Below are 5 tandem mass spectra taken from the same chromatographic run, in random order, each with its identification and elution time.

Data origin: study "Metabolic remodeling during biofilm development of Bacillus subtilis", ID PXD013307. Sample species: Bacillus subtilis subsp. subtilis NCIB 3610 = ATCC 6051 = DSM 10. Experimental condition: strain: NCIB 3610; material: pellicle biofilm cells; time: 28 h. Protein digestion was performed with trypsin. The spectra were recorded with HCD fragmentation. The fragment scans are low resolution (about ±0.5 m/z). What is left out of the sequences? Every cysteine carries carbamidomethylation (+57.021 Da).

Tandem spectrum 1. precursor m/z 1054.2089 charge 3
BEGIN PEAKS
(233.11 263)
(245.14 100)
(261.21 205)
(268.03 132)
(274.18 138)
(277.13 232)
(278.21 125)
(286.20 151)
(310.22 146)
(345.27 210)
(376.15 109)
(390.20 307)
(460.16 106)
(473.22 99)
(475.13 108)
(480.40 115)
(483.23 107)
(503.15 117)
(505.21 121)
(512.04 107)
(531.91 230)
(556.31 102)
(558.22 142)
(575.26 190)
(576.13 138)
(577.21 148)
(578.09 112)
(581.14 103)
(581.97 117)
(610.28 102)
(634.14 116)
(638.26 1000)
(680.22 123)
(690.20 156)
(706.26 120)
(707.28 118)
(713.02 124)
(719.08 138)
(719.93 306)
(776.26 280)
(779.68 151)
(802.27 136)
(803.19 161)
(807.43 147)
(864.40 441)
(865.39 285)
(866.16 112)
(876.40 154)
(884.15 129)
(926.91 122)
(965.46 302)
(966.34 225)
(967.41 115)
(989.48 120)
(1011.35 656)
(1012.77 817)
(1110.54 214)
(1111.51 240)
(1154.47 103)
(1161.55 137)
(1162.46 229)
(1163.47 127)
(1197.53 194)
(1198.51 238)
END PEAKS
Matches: {"PSTPPPPAGYPVIYLLDANSVFGTMTEAVR": 0.99}
Assignments:
y9: 1011.35
y8: 864.40
b10: 965.46
y8 iso1: 865.39
b10 iso1: 966.34
y10: 1110.54
y3: 345.27
y11: 1197.53
y5: 575.26
b3: 286.20
b6: 577.21
y7: 807.43
y2: 274.18
b12: 1161.55
y6: 706.26
Recorded at 74.8 min

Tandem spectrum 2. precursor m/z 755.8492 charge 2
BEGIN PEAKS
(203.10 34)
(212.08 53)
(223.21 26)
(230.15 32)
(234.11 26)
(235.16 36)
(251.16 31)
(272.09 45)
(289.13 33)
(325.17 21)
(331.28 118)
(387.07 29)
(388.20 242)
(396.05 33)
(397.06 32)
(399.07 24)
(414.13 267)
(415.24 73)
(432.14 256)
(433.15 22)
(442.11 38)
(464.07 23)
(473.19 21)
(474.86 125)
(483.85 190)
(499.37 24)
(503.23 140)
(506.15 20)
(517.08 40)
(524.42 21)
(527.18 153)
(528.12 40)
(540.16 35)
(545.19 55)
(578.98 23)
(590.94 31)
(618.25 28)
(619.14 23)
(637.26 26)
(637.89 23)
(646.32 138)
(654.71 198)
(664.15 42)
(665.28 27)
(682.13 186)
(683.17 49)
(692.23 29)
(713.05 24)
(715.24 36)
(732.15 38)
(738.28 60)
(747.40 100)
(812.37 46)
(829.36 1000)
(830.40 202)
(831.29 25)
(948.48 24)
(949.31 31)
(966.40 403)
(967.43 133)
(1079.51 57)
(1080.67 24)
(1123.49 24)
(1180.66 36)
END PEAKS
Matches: {"SDQTIHPNDDVNR": 0.99}
Assignments:
y7: 829.36
y8: 966.40
b4-H2O: 414.13
b4: 432.14
y3: 388.20
y7 iso1: 830.40
y11++: 654.71
y8++: 483.85
b5-H2O: 527.18
y4: 503.23
y8 iso1: 967.43
y8-H2O++: 474.86
b3: 331.28
b4-H2O iso1: 415.24
y9: 1079.51
b5: 545.19
y7-NH3: 812.37
y2-NH3: 272.09
y10: 1180.66
y6-NH3: 715.24
b2: 203.10
y2: 289.13
y8-NH3: 949.31
y5: 618.25
b10: 1123.49
y8-H2O: 948.48
y9 iso1: 1080.67
b4 iso1: 433.15
Recorded at 18.9 min

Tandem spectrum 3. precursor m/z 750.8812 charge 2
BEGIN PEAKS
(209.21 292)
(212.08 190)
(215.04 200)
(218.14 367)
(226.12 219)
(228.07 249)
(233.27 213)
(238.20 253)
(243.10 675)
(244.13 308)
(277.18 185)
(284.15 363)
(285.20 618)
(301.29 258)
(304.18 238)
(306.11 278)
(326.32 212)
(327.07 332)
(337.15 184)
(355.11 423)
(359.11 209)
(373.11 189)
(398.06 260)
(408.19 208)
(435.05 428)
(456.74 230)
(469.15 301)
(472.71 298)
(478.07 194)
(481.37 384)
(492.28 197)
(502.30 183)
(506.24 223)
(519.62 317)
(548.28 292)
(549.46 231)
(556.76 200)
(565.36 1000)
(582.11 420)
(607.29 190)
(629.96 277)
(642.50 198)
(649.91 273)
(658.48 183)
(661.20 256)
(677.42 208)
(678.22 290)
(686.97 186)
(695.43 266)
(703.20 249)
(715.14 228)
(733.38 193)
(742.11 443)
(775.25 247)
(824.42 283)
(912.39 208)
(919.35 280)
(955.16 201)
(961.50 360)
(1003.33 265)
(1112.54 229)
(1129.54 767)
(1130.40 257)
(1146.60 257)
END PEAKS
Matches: {"ANGEPAHEILNHAK": 0.99}
Assignments:
y10++: 565.36
y10: 1129.54
b3: 243.10
prec-H2O++: 742.11
y3: 355.11
y5: 582.11
y8++: 481.37
y2: 218.14
y8: 961.50
y4 or b5: 469.15
y7: 824.42
b9: 919.35
y11++: 629.96
y6: 695.43
y10 iso1: 1130.40
b11: 1146.60
y10-NH3: 1112.54
y6-H2O or b7: 677.42
a3: 215.04
y3-H2O: 337.15
y12++: 658.48
Recorded at 34.7 min

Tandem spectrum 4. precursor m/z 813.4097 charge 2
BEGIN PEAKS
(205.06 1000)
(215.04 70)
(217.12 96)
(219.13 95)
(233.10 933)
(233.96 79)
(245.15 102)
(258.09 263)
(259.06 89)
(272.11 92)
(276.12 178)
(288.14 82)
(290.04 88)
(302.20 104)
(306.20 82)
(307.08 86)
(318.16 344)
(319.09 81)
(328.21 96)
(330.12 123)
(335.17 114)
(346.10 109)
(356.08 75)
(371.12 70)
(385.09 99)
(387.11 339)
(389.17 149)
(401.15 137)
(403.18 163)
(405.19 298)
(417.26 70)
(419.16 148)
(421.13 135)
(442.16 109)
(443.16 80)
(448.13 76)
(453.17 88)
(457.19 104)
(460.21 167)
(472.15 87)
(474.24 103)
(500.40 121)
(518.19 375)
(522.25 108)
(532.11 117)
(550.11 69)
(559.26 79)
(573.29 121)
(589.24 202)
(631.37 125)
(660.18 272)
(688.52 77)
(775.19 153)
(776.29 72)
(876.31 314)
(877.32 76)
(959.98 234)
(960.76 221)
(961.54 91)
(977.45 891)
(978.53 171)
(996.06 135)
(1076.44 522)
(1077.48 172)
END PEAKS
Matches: {"TMLGFVTTDAAIEEK": 0.99}
Assignments:
a2: 205.06
b2: 233.10
y9: 977.45
y10: 1076.44
y4: 518.19
a3: 318.16
y3-H2O: 387.11
y8: 876.31
y3: 405.19
y6: 660.18
y2-H2O: 258.09
y5: 589.24
y2: 276.12
y10 iso1: 1077.48
y9 iso1: 978.53
b4: 403.18
y7: 775.19
b5-H2O: 532.11
b3: 346.10
a5: 522.25
b4-H2O: 385.09
y13-H2O++: 688.52
y8 iso1: 877.32
y7 iso1: 776.29
b2-H2O: 215.04
b5: 550.11
Recorded at 47.4 min

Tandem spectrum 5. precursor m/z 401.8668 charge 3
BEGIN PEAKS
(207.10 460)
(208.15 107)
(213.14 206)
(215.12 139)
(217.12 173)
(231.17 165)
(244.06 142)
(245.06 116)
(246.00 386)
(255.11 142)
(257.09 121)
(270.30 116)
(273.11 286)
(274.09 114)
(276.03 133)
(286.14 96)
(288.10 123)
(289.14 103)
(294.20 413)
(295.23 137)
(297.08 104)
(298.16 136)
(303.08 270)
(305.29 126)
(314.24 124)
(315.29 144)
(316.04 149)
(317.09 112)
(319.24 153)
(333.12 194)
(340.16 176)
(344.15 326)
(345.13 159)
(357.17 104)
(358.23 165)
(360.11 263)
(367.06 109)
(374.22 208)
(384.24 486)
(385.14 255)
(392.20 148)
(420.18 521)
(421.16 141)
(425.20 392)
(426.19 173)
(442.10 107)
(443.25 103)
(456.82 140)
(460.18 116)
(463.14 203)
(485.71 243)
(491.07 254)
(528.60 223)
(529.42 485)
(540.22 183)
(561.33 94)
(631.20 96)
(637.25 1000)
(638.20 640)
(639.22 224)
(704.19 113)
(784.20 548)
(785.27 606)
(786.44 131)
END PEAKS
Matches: {"FSGKFPDMFK": 0.99}
Assignments:
y5: 637.25
y6: 784.20
b4: 420.18
b9++: 529.42
a2: 207.10
y2: 294.20
y3: 425.20
y4: 540.22
y5++: 319.24
b4 iso1: 421.16
y7++: 456.82
Recorded at 40.1 min